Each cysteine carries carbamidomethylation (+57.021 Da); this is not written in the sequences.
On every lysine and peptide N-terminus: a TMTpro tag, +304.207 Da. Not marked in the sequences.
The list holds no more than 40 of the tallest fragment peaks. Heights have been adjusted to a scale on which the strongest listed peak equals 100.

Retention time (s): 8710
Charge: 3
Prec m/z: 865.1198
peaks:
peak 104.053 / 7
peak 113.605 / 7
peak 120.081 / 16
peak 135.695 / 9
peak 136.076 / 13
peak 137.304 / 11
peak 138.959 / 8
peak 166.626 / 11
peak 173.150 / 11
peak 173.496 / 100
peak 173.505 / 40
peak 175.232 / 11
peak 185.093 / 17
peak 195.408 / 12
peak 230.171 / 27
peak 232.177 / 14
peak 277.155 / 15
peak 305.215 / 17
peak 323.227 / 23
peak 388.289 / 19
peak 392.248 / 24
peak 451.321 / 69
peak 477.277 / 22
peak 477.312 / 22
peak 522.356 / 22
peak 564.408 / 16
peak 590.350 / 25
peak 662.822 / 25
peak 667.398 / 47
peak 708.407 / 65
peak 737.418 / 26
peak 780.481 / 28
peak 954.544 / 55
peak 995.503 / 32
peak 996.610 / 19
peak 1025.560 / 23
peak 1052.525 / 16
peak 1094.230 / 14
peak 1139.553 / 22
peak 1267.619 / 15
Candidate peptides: {"SPTFEEGSQGTTISSLSEK": 0.99}
Calculated mass: 2592.3416 Da | Precursor error: -1.5 ppm | Cleavages seen: 11 of 18 | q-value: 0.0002 | Taxon: Mus musculus | Measured neutral mass: 2592.338 Da
Marked peaks:
m/z 451.321: y1
m/z 954.544: y6
m/z 667.398: y3
m/z 995.503: b6
m/z 780.481: y4
m/z 737.418: b4
m/z 590.350: b3
m/z 392.248: b1
m/z 1139.553: b8
m/z 305.215: cleaved tag
m/z 120.081: imm. F
m/z 1052.525: b7
m/z 1267.619: b9

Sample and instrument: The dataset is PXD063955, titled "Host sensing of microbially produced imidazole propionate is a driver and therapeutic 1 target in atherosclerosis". Sample origin: Mus musculus. Cleavage enzyme: trypsin. The spectra come from Orbitrap Fusion, and fragmentation was by HCD.